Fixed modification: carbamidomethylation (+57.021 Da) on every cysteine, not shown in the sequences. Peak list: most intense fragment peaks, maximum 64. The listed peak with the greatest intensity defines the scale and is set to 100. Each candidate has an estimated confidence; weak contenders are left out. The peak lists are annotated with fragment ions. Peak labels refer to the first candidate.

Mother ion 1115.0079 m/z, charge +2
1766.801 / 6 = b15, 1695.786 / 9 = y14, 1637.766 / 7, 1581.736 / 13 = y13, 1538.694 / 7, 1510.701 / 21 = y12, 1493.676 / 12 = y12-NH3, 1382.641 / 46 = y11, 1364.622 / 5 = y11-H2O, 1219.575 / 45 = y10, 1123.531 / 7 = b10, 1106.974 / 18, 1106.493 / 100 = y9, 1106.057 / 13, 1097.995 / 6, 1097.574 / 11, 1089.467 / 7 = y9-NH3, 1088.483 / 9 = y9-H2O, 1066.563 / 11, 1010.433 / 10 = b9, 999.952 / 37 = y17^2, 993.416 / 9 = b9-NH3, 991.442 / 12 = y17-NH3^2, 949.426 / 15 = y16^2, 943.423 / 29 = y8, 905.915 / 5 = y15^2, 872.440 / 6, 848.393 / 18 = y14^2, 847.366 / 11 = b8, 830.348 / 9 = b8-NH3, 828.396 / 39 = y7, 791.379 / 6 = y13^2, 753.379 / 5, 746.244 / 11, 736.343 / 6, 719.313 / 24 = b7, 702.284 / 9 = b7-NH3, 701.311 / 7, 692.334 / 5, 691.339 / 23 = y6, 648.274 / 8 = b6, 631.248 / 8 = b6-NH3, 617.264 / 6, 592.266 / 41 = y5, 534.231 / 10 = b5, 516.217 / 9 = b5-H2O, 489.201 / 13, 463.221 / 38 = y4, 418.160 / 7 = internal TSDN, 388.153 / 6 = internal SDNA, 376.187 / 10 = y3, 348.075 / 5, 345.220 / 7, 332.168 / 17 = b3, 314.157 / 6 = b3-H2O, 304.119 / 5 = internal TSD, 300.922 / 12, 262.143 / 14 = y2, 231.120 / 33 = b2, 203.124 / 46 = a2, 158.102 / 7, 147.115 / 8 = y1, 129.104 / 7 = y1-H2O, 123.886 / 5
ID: MVTSDNAQYIYDHVESNDK
Assignment confidence: 99%
Other candidates: none in contention
Theoretical neutral mass: 2227.9692 Da
Error: +14.4 ppm
Intensity explained: 83%
Bonds covered: 17 of 18
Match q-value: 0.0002
Stretches of unproven order: M1-V2

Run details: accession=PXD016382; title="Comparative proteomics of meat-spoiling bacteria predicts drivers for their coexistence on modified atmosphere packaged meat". The digesting enzyme was trypsin. Instrument and fragmentation method: Q Exactive HF-X, HCD.